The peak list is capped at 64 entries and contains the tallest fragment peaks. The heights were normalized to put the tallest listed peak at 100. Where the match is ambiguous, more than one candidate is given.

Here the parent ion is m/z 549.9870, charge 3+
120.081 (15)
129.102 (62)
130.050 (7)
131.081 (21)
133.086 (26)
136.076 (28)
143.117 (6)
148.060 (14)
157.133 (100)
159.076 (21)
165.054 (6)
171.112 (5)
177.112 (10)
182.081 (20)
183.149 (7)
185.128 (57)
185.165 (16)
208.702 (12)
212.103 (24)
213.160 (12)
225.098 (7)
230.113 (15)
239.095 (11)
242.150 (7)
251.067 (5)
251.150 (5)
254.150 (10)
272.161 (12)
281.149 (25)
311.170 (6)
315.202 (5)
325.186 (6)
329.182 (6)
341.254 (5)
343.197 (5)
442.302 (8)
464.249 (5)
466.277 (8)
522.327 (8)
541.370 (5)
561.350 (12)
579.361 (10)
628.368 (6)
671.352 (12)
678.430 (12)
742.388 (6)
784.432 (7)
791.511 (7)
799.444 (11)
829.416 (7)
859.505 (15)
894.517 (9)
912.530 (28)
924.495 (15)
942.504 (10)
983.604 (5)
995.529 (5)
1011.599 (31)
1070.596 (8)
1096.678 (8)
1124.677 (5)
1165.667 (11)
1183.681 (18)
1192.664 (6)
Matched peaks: 136.076 (immonium Y), 157.133 (a2), 182.081 (y1), 185.128 (b2), 212.103 (ASA-H2O internal), 230.113 (ASA internal), 242.150 (ALG internal), 254.150 (b3-H2O), 272.161 (b3), 281.149 (y2), 315.202 (a4), 325.186 (b4-H2O), 329.182 (SALG internal), 341.254 (KIV internal), 343.197 (b4), 442.302 (SIKI internal), 466.277 (HSIK internal), 522.327 (y4), 859.505 (y7), 995.529 (b10-H2O), 1192.664 (y10)
Peptide call: IASALGYLHSIKIVY
Confidence: confident
Modifications: none
Molecular formula: C79H126N18O20
Calculated mass: 1646.9396 Da
Backbone bonds with an ion: 8 of 14
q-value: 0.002
Taxon: Homo sapiens
Observed mass: 1646.939 Da

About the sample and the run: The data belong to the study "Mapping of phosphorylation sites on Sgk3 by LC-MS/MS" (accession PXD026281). Source organism: Homo sapiens. The study maps phosphorylation sites on recombinant human Sgk3 kinase purified from two expression hosts, insect Sf9 cells and human HEK 293T cells, to check stimulation loop, turn motif and hydrophobic motif phosphorylation. Each purified protein was digested with GluC and analysed by LC-MS/MS. Sample conditions: strain: HEK 293T cells (expression host); material: purified recombinant Sgk3 protein; extract: GluC digest. The digest was prepared with Glu-C. Spectra were acquired on Q Exactive. Fragment m/z values are singly charged equivalents where a charge could be assigned, and as recorded otherwise.